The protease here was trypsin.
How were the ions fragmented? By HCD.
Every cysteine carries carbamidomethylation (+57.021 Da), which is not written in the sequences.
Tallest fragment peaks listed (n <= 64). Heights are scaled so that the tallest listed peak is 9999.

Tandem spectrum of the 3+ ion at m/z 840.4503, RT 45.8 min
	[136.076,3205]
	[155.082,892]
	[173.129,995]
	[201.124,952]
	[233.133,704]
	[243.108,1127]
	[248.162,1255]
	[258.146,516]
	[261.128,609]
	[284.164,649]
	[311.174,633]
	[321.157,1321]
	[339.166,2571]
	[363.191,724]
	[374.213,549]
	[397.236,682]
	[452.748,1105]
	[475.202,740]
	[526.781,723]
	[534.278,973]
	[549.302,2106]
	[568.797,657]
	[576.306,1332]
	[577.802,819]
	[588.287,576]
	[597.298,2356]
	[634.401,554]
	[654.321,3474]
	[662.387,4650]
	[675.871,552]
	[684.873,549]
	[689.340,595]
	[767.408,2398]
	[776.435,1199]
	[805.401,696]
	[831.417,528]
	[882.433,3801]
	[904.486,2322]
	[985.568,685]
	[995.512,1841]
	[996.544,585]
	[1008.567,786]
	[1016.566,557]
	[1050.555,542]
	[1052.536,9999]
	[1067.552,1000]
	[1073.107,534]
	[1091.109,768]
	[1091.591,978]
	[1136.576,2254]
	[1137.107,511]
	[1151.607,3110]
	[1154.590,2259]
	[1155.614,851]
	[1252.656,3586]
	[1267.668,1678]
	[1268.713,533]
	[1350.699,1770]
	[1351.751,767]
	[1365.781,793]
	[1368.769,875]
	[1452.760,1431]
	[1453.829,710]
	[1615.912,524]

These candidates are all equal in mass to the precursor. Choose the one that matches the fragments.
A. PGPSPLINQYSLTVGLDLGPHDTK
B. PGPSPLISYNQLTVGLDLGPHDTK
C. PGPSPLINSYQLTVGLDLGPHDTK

A: PGPSPLINQYSLTVGLDLGPHDTK. b and y ions with a match: 22 for A, 19 for B and 20 for C.

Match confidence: fairly confident
Identified fragments:
1052.536	y(10)
662.387	b(7)
882.433	y(8)
1252.656	y(12)
654.321	y(6)
136.076	Imm-Y
1151.607	y(11)
339.166	b(4)
767.408	y(7)
597.298	y(5)
904.486	b(9)
1154.590	b(11)
1136.576	b(22)++
549.302	b(6)
995.512	y(9)
1350.699	b(13)-H2O
1267.668	b(12)
1452.760	y(14)
576.306	y(11)++
321.157	b(4)-H2O
248.162	y(2)
776.435	b(8)
243.108	internal-NQ
1067.552	b(10)
173.129	internal-SL-CO
201.124	internal-SL
155.082	b(2)
363.191	y(3)
311.174	a(4)
258.146	internal-TVG